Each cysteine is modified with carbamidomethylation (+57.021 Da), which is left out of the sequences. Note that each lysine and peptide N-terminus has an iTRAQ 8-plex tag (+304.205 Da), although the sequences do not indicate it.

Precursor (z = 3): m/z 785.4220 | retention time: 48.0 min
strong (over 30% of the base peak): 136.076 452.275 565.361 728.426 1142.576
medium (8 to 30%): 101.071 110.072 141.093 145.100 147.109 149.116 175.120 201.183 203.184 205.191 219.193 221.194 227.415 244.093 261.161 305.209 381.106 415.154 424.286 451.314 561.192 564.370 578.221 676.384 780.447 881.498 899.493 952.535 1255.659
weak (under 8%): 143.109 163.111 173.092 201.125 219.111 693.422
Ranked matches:
1. FIYGNQDLFATSQNK | 99%
Modifications: only the fixed ones; Molecular formula: C93[13C]14H164N26[15N]2O31; Precursor error: -3.6 ppm; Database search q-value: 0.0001; Order taken from the database: G4-N5, Q6-D7, Q13-N14
Fragment annotation: y1 = 451.31, y3 = 693.42, y4 = 780.45, y5 = 881.50, y6 = 952.54, b1 = 452.28, b2 = 565.36, b3 = 728.43, b5 = 899.49, b7 = 1142.58, b8 = 1255.66, y3-NH3 = 676.38, a1 = 424.29, AT internal = 173.09, FA internal = 219.11, QD internal = 244.09, LF internal = 261.16, GNQD internal = 415.15, imm. Q = 101.07, imm. Y = 136.08, whole tag = 305.21

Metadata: Taxonomy: Capra hircus. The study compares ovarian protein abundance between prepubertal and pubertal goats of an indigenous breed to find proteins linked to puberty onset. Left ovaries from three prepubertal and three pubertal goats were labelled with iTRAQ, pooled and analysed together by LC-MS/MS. Recorded for this sample: strain: Anhui white goat; material: ovary; itraq mix: prepubertal and pubertal ovaries. Digestion of the proteins employed trypsin. MS instrument: Q Exactive HF.